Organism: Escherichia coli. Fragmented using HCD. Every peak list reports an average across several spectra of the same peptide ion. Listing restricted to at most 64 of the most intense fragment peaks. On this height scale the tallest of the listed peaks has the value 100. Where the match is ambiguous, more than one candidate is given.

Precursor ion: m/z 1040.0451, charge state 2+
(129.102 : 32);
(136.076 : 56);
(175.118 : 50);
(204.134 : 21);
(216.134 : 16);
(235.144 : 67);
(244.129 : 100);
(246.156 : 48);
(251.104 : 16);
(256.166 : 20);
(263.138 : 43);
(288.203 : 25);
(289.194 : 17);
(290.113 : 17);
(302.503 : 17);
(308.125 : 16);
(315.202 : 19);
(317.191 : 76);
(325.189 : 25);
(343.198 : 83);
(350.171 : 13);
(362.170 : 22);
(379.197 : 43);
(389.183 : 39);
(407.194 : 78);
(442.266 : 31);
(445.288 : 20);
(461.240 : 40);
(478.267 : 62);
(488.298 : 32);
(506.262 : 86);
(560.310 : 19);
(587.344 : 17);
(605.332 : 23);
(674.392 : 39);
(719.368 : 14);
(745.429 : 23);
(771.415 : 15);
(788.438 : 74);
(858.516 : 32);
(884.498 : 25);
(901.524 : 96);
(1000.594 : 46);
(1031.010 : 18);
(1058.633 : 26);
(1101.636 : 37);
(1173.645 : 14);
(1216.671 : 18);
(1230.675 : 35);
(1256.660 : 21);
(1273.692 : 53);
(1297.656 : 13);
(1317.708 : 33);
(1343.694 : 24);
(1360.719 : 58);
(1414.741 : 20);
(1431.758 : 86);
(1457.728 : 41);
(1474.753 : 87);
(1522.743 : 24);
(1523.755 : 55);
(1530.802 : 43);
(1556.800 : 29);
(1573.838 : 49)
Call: VYSGVVNSGDTVLNSVK[Carbamyl]AAR
Certainty: 0.99
Modifications: carbamylation on K17
Source protein: Elongation factor G (fusA, P0A6M8)
Organism: Escherichia coli
Fragment matches:
(129.102 : 32) ?;
(136.076 : 56) imm(Y);
(175.118 : 50) y1;
(204.134 : 21) ?;
(216.134 : 16) ?;
(235.144 : 67) a2;
(244.129 : 100) internal-SGV;
(246.156 : 48) y2;
(251.104 : 16) internal-YS;
(256.166 : 20) internal-GVV;
(263.138 : 43) b2;
(288.203 : 25) ?;
(289.194 : 17) ?;
(290.113 : 17) internal-YSG-H2O;
(302.503 : 17) ?;
(308.125 : 16) internal-YSG;
(315.202 : 19) ?;
(317.191 : 76) y3;
(325.189 : 25) ?;
(343.198 : 83) internal-SGVV;
(350.171 : 13) b3;
(362.170 : 22) ?;
(379.197 : 43) a4;
(389.183 : 39) b4-H2O;
(407.194 : 78) b4;
(442.266 : 31) ?;
(445.288 : 20) ?;
(461.240 : 40) ?;
(478.267 : 62) a5;
(488.298 : 32) y4;
(506.262 : 86) b5;
(560.310 : 19) ?;
(587.344 : 17) ?;
(605.332 : 23) b6;
(674.392 : 39) y6;
(719.368 : 14) b7;
(745.429 : 23) ?;
(771.415 : 15) y7-NH3;
(788.438 : 74) y7;
(858.516 : 32) ?;
(884.498 : 25) y8-NH3;
(901.524 : 96) y8;
(1000.594 : 46) y9;
(1031.010 : 18) ?;
(1058.633 : 26) ?;
(1101.636 : 37) y10;
(1173.645 : 14) ?;
(1216.671 : 18) y11;
(1230.675 : 35) ?;
(1256.660 : 21) y12-NH3;
(1273.692 : 53) y12;
(1297.656 : 13) ?;
(1317.708 : 33) ?;
(1343.694 : 24) y13-NH3;
(1360.719 : 58) y13;
(1414.741 : 20) ?;
(1431.758 : 86) ?;
(1457.728 : 41) y14-NH3;
(1474.753 : 87) y14;
(1522.743 : 24) ?;
(1523.755 : 55) ?;
(1530.802 : 43) ?;
(1556.800 : 29) y15-NH3;
(1573.838 : 49) y15